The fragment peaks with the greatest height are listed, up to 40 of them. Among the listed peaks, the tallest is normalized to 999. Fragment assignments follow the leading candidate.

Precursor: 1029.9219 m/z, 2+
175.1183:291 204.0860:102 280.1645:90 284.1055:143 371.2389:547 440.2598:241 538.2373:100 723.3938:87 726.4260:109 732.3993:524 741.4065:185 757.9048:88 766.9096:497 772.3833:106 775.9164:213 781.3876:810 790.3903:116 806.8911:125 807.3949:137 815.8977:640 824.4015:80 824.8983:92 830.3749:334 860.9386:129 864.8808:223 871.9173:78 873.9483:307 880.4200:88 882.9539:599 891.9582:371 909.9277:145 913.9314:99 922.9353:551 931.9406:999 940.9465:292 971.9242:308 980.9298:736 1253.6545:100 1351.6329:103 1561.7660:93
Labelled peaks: [(175.12, "y1 +R"), (371.24, "y3 +PV"), (538.24, "y4 +S[Phospho]"), (824.40, "y7 +SAK"), (830.37, "y15^2+"), (440.26, "y4-H3PO4"), (726.43, "y7-H3PO4"), (1351.63, "y13-H3PO4"), (1561.77, "y15-H3PO4"), (781.39, "y15-H3PO4^2+"), (864.88, "y16-H3PO4^2+"), (980.93, "precursor-H3PO4^2+")]
Putative peptide: MTS[Phospho]PIGSGS[Phospho]EKSAKS[Phospho]PVR, probability 0.50 / MTS[Phospho]PIGS[Phospho]GSEKSAKS[Phospho]PVR, probability 0.30 / anything else, probability 0.20
The fragments leave the site open.
Observed mass: 2057.829 Da

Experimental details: Species in the dataset: Homo sapiens and Doryteuthis pealeii. enzyme=trypsin. Fragmentation by HCD; spectra measured on Orbitrap Exploris 480.